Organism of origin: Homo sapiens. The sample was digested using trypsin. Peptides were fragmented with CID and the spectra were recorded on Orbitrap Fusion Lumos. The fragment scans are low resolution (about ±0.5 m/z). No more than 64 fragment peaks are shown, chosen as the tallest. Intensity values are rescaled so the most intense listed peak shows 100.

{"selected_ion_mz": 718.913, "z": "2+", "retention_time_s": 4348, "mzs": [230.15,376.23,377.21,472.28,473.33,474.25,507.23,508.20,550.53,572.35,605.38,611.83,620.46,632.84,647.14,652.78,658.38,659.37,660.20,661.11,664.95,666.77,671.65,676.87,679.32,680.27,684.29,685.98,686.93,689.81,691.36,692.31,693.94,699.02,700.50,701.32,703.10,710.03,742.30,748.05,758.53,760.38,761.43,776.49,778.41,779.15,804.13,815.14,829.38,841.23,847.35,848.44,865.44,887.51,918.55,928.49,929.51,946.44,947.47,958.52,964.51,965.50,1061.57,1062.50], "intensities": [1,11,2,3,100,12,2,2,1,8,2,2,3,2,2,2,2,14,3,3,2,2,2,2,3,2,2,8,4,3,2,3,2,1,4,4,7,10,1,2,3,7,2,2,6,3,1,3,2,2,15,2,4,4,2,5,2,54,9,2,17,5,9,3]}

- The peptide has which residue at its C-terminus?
  K (lysine).

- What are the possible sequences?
  LTYTAEVSVPK[TMT6plex]
Conf.: secure, 99%

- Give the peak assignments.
  376.23: y1, 377.21: y1 M+1, 473.33: y2, 474.25: y2 M+1, 572.35: y3, 659.37: y4, 660.20: y4 M+1, 679.32: b6, 680.27: b6 M+1, 710.03: parent-H2O^2, 758.53: y5, 760.38: b7-H2O, 761.43: b7-H2O M+1, 778.41: b7, 847.35: b8-H2O, 848.44: b8-H2O M+1, 865.44: b8, 887.51: y6, 946.44: b9-H2O, 947.47: b9-H2O M+1, 958.52: y7, 964.51: b9, 965.50: b9 M+1, 1061.57: b10, 1062.50: b10 M+1